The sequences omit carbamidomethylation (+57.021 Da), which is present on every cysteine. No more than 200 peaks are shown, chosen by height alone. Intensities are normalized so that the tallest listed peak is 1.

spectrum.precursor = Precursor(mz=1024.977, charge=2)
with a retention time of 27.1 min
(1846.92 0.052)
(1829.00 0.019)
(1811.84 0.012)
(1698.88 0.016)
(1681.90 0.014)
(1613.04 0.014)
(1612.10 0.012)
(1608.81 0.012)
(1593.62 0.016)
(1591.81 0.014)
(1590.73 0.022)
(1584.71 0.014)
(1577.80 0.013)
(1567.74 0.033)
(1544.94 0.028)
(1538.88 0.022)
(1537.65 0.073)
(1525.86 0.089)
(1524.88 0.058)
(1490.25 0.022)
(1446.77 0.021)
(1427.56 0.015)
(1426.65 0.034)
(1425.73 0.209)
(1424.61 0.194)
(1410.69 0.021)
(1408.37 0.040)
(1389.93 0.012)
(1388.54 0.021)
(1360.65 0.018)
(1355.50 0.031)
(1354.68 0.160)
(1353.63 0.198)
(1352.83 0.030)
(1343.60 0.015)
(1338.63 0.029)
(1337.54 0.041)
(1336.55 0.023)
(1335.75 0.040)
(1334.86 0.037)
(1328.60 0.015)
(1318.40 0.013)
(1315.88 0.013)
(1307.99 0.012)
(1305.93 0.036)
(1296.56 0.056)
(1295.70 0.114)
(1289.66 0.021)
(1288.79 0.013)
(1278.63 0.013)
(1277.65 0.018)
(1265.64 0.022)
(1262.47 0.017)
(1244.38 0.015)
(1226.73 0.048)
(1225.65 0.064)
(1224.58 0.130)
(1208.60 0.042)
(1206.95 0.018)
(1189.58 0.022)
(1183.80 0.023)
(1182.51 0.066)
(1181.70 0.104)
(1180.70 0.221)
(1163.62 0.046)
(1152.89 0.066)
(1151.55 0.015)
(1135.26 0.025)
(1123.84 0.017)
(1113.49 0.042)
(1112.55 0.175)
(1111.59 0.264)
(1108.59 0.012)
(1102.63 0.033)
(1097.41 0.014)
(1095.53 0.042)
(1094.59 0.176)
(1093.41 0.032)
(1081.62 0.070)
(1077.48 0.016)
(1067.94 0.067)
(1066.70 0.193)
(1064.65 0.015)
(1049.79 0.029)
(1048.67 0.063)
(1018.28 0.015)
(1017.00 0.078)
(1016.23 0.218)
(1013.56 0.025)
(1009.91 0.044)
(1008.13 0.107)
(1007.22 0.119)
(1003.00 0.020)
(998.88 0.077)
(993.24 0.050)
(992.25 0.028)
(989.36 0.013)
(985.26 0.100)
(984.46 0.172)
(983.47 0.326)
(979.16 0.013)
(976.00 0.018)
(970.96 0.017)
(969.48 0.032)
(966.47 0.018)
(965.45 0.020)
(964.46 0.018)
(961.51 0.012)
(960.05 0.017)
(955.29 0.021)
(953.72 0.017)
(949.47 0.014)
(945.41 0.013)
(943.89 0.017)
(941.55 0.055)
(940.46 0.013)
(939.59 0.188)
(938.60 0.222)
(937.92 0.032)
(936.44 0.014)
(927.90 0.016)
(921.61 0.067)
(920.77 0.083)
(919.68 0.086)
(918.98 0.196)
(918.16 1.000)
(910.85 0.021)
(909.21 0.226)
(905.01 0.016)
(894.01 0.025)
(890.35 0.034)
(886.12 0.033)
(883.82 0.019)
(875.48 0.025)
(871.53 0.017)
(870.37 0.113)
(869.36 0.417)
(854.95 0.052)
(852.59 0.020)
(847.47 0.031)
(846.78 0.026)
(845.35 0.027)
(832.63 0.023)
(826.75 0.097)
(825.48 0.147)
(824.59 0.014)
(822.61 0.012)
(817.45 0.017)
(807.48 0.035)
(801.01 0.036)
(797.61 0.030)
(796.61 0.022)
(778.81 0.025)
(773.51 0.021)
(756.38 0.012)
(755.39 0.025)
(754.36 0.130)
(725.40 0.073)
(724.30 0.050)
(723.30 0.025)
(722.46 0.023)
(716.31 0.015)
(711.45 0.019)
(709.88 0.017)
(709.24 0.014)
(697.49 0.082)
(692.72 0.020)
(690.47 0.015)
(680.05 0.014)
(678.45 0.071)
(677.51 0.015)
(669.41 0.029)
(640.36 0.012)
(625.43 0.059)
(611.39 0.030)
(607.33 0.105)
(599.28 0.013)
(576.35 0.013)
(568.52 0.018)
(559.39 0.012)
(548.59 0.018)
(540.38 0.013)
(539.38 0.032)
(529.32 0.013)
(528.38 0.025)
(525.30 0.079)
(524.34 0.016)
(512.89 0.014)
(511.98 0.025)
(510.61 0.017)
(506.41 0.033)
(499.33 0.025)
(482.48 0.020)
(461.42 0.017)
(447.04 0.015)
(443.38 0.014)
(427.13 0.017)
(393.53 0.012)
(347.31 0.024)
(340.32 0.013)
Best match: LTPEAIAEIQNN[Deamidated]GGDSSM[Oxidation]GK, very likely
Intensity explained: 54%
Cleavages seen: 11 of 19
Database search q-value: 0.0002
Neutral mass: 2047.939 Da
Peak identities: y5 at 525.30 | y7 at 697.49 | y8 at 754.36 | y9 at 869.36 | y10 at 983.47 | y11 at 1111.59 | y12 at 1224.58 | y13 at 1353.63 | y14 at 1424.61 | y15 at 1537.65 | y18 2+ at 918.16 | b6 at 625.43 | b8 at 825.48 | b9 at 938.60 | b10 at 1066.70 | b11 at 1180.70 | b12 at 1295.70 | b13 at 1352.83 | b15 at 1524.88 | y11-H2O at 1093.41 | y16-H2O at 1590.73 | y18-H2O 2+ at 909.21 | b6-H2O at 607.33 | b7-H2O at 678.45 | b8-H2O at 807.48 | b10-H2O at 1048.67 | b11-NH3 at 1163.62 | parent-H2O 2+ at 1016.23 | y8 isotope at 755.39 | y9 isotope at 870.37 | y10 isotope at 984.46 | b10-H2O isotope at 1049.79 | y11 isotope at 1112.55 | b11 isotope at 1181.70 | y12 isotope at 1225.65 | b12 isotope at 1296.56 | y13 isotope at 1354.68 | y14 isotope at 1425.73 | y16-H2O isotope at 1591.81

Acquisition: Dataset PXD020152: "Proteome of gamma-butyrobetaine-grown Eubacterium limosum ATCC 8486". organism=Eubacterium limosum. The sample: strain: ATCC 8486; genome: CP019962.1; material: cells; treatment: gamma-butyrobetaine as growth substrate; dose: 50 mM; medium: defined anaerobic low salt medium. Protease for the digest: trypsin. Run on Orbitrap Fusion. The fragment scans are low resolution (about ±0.5 m/z).